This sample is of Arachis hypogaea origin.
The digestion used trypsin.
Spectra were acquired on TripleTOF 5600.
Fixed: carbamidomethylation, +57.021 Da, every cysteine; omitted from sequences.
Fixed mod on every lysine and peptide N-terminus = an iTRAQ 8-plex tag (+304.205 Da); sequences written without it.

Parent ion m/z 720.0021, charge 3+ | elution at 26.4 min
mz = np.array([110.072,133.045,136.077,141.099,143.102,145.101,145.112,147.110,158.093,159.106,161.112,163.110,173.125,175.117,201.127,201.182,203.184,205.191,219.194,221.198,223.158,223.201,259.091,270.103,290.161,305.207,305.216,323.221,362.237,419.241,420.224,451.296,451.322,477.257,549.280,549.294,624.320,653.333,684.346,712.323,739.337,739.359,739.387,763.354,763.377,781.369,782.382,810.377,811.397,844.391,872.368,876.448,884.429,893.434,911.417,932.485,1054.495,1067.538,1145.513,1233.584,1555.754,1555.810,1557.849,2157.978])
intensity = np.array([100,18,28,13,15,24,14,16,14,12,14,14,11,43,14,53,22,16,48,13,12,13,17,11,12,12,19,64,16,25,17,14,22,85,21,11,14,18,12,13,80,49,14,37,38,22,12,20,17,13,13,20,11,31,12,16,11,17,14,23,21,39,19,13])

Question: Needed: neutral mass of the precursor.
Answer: Neutral mass: 2156.984 Da; formula: (m/z − 1.00728) × 3.

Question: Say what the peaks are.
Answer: 175.117 y1, 419.241 y3, 763.377 y7, 876.448 y8, 549.280 b2, 872.368 b4, 1145.513 b6, 158.093 y1-NH3, 684.346 a3, 2157.978 prec, 110.072 H immonium, 136.077 Y immonium

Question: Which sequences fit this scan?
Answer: DEYCLCHLATGDMLR
Confidence in the match: 0.99

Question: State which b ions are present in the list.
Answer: b2, b4 and b6.

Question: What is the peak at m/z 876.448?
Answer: Assignment for m/z 876.448: y8, i.e. the last 8 residues (LATGDMLR), charge 1+.

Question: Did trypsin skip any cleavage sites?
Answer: No missed cleavages.

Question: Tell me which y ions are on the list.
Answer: y1, y3, y7 and y8.